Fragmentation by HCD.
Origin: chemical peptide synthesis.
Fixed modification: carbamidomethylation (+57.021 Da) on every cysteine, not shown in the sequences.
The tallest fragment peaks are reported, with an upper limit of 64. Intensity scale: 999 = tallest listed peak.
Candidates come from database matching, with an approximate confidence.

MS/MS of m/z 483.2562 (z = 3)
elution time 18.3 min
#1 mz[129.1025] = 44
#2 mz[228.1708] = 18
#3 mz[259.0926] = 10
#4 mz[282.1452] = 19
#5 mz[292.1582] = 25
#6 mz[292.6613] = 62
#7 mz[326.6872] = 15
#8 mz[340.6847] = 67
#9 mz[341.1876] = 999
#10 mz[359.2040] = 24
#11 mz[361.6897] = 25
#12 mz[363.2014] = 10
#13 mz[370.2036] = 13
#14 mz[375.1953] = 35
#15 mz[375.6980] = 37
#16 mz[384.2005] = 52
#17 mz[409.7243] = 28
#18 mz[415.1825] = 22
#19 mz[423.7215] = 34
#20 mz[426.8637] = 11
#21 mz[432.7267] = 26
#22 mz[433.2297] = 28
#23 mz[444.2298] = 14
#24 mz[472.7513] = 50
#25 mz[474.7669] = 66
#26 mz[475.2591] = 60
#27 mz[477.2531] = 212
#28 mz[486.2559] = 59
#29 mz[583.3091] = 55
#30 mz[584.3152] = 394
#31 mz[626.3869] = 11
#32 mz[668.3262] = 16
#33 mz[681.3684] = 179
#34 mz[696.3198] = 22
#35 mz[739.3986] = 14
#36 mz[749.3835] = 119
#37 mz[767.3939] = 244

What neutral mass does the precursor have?
(m/z − 1.00728) × 3 = 1446.747 Da.

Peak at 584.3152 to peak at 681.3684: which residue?
Observed 97.0532, residue mass 97.0528, matched to proline (P).

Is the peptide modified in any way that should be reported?
No, none to report.

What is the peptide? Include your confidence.
VKEEPPSPPQSPR
Match probability: 99%

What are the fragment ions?
y3	359.2040
y5	584.3152
y5^2+	292.6613
y6	681.3684
y6^2+	341.1876
y8^2+	433.2297
b2	228.1708
b4	486.2559
b5	583.3091
b5^2+	292.1582
b6^2+	340.6847
b7	767.3939
b7^2+	384.2005
b8^2+	432.7267
y7-18^2+	375.6980
y9-18^2+	472.7513
b7-18	749.3835
b7-18^2+	375.1953
b8-18^2+	423.7215
a7	739.3986
p-18^3+	477.2531
internal EE	259.0926
internal PPS	282.1452